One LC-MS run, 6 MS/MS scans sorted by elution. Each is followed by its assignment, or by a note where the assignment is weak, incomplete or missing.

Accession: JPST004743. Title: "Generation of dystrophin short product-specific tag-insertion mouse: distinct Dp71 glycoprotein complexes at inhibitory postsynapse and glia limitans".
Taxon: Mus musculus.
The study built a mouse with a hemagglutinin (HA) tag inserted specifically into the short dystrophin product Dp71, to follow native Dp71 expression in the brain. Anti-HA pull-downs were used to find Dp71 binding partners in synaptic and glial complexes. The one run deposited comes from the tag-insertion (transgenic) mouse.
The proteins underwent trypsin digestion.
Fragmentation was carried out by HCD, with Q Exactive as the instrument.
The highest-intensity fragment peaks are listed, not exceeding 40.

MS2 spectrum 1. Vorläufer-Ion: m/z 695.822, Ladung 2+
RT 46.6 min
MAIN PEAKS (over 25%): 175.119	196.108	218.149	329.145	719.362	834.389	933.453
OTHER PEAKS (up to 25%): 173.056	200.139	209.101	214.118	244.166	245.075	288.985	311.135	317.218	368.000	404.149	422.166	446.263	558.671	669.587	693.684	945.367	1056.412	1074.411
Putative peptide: [Formyl]-KGDEVDGTDEVAK 90%
Protein: Poly [ADP-ribose] polymerase 1 (Parp1, P11103) | Organism: Mus musculus
Identified fragments:
173.056 → internal GD
196.108 → b2-H2O
200.139 → y2-H2O
214.118 → b2
218.149 → y2
245.075 → internal DE
311.135 → b3-H2O
317.218 → y3
329.145 → b3
446.263 → y4
719.362 → y7
834.389 → y8
933.453 → y9
945.367 → b9
1056.412 → b10-H2O
1074.411 → b10

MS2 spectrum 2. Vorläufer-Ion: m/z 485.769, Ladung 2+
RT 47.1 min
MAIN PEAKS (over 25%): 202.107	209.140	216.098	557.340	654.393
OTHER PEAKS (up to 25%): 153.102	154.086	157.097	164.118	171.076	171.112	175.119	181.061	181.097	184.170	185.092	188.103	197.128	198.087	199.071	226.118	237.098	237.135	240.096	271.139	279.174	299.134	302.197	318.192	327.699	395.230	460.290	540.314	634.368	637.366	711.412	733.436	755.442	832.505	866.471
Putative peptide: NTTPPSLAR[Methyl] 50% or another sequence or form 50%
Identified fragments:
157.097 → internal PS-CO
185.092 → internal PS
188.103 → a2
198.087 → b2-H2O
199.071 → b2-NH3
216.098 → b2
279.174 → y5²⁺
299.134 → b3-H2O
327.699 → y6²⁺
395.230 → internal PPSL
460.290 → y4
540.314 → y5-NH3
557.340 → y5
637.366 → y6-NH3
654.393 → y6
755.442 → y7

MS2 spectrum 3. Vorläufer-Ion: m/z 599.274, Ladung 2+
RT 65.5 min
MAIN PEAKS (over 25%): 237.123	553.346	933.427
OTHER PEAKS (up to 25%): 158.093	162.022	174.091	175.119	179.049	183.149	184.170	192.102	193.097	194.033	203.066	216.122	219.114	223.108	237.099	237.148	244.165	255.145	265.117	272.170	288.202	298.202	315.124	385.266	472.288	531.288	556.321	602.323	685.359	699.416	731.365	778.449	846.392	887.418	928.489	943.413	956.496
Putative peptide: TYSDEAS[Formyl]QLR 90%
Protein: Rab11 family-interacting protein 5 (Rab11fip5, Q8R361) | Organism: Mus musculus
Identified fragments:
158.093 → y1-NH3
175.119 → y1
203.066 → internal SD
237.123 → a2
265.117 → b2
288.202 → y2
531.288 → y4
602.323 → y5
731.365 → y6
846.392 → y7
933.427 → y8

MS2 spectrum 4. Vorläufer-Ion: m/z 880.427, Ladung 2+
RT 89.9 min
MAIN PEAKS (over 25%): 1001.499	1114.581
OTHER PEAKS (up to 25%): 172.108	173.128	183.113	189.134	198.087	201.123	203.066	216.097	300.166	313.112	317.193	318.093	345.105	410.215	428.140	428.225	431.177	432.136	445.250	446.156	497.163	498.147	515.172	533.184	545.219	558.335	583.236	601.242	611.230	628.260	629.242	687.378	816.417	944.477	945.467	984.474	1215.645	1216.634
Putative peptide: LSDDNTIGQEEIQQR[Methyl] 90%
Protein: Spectrin alpha chain, non-erythrocytic 1 (Sptan1, P16546) | Organism: Mus musculus
Identified fragments:
172.108 → y1-NH3
173.128 → a2
183.113 → b2-H2O
189.134 → y1
198.087 → internal NT-H2O
201.123 → b2
203.066 → internal SD
216.097 → internal NT
300.166 → y2-NH3
317.193 → y2
318.093 → internal SDD
345.105 → internal DDN
428.225 → y3-NH3
431.177 → b4
432.136 → internal SDDN
445.250 → y3
545.219 → b5
558.335 → y4
628.260 → b6-H2O
629.242 → b6-NH3
687.378 → y5
816.417 → y6
944.477 → y7
984.474 → y8-NH3
1001.499 → y8
1114.581 → y9
1215.645 → y10

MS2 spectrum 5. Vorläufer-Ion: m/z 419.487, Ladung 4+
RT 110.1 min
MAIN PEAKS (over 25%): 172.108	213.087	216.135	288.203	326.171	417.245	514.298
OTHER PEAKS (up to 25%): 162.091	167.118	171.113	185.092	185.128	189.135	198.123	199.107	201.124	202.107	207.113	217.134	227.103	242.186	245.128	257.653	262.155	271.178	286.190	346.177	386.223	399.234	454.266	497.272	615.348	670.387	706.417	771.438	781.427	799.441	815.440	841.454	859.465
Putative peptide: FSKPDLKPFTPEVR[Methyl] 40% or another sequence or form 60%
Identified fragments:
171.113 → internal TP-CO
172.108 → y1-NH3
185.092 → internal PD-CO
189.135 → y1
198.123 → internal SK-H2O
199.107 → internal TP
207.113 → a2
213.087 → internal PD
216.135 → internal SK
217.134 → internal PF-CO
227.103 → internal PE
242.186 → internal LK
245.128 → internal PF
257.653 → y4²⁺
271.178 → y2-NH3
288.203 → y2
326.171 → internal PDL
346.177 → b3-NH3
399.234 → y3-H2O
417.245 → y3
454.266 → internal KPDL
497.272 → y4-NH3
514.298 → y4
615.348 → y5
799.441 → b7-NH3
841.454 → y7-H2O
859.465 → y7

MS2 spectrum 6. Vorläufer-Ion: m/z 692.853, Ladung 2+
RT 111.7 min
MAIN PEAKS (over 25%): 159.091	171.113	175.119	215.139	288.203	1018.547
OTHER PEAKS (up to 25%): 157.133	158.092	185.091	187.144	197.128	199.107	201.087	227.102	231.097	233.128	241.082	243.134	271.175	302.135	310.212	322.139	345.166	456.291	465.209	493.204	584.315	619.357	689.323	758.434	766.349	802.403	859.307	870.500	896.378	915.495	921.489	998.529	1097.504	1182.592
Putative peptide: [Formyl]-TGYPYRYPALR 35% or another sequence or form 65%
Identified fragments:
158.092 → y1-NH3
175.119 → y1
271.175 → y2-NH3
288.203 → y2
322.139 → a3
456.291 → y4
465.209 → b7²⁺
619.357 → y5
758.434 → y6-NH3
766.349 → b6
921.489 → y7-NH3
1018.547 → y8-NH3
1097.504 → b9